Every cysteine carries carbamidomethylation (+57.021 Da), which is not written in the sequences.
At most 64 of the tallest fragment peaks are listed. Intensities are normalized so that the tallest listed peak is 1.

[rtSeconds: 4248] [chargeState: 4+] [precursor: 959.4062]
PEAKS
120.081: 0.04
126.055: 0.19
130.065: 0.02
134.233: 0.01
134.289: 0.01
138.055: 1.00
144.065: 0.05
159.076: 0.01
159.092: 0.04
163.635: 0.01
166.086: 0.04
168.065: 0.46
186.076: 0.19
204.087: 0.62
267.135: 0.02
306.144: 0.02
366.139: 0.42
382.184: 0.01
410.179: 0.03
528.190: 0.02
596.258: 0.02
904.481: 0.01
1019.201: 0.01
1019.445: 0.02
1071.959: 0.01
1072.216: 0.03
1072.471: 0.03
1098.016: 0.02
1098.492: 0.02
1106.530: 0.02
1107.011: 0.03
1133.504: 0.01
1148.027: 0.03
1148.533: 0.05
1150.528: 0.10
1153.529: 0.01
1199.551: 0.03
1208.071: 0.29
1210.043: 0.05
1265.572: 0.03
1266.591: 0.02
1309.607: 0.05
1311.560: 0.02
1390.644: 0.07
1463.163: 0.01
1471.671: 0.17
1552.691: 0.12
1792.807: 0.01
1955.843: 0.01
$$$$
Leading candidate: unidentified

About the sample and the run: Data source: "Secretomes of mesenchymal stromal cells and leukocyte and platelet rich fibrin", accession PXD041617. Taxon: Homo sapiens. Recorded for this sample: material: L-PRF conditioned medium; extract: conditioned medium, 3 kDa ultrafiltration. The proteins had been digested by trypsin. Which instrument and fragmentation? LTQ Orbitrap Elite and HCD.